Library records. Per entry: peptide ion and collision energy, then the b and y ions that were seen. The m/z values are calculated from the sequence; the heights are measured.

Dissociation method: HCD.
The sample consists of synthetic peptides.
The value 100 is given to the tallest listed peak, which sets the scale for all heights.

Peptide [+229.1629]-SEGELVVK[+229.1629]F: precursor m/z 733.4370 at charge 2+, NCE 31
317.202 12 b1
446.245 33 b2
503.266 5 b3
523.344 41 y2
622.413 43 y3
632.309 42 b4
650.897 100 b8++
721.481 28 y4
745.393 51 b5
834.565 29 y5
844.461 74 b6
943.530 50 b7
963.608 9 y6
1020.629 41 y7
1149.672 21 y8

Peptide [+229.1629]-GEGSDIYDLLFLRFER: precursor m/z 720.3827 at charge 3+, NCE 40
175.119 40 y1
287.192 5 b1
304.162 3 y2
360.711 2 y5++
416.234 8 b2
434.245 4 y6++
451.230 12 y3
473.256 4 b3
490.787 4 y7++
547.329 56 y8++
560.288 6 b4
604.843 3 y9++
607.331 2 y4
675.315 100 b5
686.375 4 y10++
742.917 17 y11++
788.399 36 b6
854.959 3 b13++
867.484 6 y6
872.457 4 y14++
951.462 4 b7
980.568 3 y7
993.015 5 b15++
1066.489 48 b8
1093.652 6 y8
1179.573 6 b9
1208.679 2 y9
1292.657 2 b10

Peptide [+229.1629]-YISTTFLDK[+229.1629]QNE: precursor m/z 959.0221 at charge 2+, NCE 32
262.103 1 y2
390.162 2 y3
393.234 97 b1
506.318 60 b2
593.350 30 b3
694.397 21 b4
747.420 100 y4
764.445 33 b9++
795.445 26 b5
828.474 49 b10++
862.447 32 y5
885.496 39 b11++
942.513 18 b6
975.531 24 y6
1055.597 17 b7
1122.599 23 y7
1170.624 67 b8
1223.647 19 y8
1324.695 17 y9
1411.727 50 y10
1524.811 29 y11
1527.882 2 b9